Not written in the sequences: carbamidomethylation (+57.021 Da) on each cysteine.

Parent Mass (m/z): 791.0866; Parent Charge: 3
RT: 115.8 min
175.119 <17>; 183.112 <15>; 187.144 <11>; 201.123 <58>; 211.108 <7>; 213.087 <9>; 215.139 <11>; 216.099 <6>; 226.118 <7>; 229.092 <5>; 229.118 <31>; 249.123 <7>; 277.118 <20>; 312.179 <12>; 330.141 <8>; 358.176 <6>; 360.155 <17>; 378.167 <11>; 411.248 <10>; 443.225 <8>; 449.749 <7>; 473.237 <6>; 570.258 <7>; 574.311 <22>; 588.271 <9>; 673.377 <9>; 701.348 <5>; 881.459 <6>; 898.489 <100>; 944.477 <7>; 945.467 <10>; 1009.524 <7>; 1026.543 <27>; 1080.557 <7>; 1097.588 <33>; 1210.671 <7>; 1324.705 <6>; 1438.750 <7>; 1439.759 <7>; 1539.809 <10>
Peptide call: EVFETILTNNLAQPQVYVHR
Chance of being right: 0.99
Chemical formula: C107H167N29O32; Calculated mass: 2370.2332 Da; Mass error: +2.0 ppm; Matched intensity: 91%; Observed mass: 2370.238 Da; Residues the ladder does not order: E1-V2, F3-L7, P14-Q15
Interpreted peaks: 898.489 y7, 201.123 a2, 1097.588 y9, 229.118 b2, 1026.543 y8, 574.311 y4, 277.118 int(FE), 360.155 int(FET-H2O), 175.119 y1, 312.179 y2, 378.167 int(FET), 215.139 int(TI), 187.144 int(TI-CO), 1539.809 y13, 411.248 y3, 588.271 b5-H2O, 673.377 y5, 443.225 int(LTNN), 330.141 int(TNN), 211.108 b2-H2O, 1210.671 y10, 449.749 y7 2+, 249.123 int(FE-CO), 1080.557 y9-NH3, 1439.759 y12 M+1, 1438.750 y12, 1009.524 y8-NH3, 226.118 int(QP), 881.459 y7-NH3, 1324.705 y11, 358.176 b3-H2O, 216.099 int(TN), 229.092 int(NN), 701.348 b6-H2O

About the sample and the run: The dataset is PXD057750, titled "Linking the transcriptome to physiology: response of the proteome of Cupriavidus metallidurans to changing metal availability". Organism of origin: Cupriavidus metallidurans CH34. The sample: medium: Tris-buffered mineral salt medium with sodium gluconate. The peptides come from proteins digested with trypsin. Mass spectrometer Orbitrap Exploris 480, fragmentation HCD.